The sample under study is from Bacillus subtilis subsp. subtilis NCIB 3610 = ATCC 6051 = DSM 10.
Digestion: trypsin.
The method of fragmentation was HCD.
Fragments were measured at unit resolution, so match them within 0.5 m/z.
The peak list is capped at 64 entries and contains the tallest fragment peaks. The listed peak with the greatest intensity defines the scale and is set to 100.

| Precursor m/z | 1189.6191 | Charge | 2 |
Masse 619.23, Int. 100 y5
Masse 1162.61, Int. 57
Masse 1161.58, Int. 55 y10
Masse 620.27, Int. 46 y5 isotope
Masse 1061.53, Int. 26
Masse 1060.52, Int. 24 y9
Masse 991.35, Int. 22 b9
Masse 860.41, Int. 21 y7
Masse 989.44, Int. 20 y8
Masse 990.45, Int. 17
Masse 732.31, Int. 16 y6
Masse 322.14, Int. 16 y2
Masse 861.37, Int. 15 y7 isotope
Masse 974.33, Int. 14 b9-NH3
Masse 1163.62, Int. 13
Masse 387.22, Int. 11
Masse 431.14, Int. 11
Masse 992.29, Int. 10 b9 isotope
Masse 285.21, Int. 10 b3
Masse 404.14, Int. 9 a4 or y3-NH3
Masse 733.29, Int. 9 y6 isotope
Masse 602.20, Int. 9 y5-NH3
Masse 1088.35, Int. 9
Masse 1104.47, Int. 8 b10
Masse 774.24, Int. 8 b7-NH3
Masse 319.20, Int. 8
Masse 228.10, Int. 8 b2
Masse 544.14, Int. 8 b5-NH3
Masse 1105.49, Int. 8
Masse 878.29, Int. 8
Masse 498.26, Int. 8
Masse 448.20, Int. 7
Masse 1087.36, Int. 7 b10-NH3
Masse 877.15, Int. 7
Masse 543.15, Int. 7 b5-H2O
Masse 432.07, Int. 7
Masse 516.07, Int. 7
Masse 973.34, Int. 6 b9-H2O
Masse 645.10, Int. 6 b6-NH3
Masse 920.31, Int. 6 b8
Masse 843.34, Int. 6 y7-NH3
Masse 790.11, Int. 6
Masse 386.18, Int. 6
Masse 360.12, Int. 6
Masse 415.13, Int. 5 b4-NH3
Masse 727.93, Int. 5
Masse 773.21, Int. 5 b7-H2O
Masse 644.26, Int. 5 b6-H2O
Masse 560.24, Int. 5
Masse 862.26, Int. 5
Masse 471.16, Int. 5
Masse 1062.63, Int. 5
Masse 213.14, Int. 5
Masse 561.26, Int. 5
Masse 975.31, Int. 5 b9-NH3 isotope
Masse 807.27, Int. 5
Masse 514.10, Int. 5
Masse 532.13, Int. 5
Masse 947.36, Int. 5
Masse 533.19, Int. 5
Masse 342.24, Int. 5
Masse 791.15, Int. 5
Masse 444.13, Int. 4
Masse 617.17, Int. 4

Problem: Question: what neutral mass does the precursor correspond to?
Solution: Subtract 1.00728 from the m/z and multiply the result by 2: 2377.224 Da.

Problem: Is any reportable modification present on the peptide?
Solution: None to report.

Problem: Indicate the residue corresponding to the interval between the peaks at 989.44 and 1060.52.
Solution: Observed 71.08, residue mass 71.04, matched to alanine (A).

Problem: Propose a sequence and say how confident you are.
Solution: LNGFETEEAIITAEQIPTVFR
ID confidence: 99%

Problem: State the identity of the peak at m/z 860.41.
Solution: The annotation at m/z 860.41 is y7, which stands for the last 7 residues (QIPTVFR), charge 1+.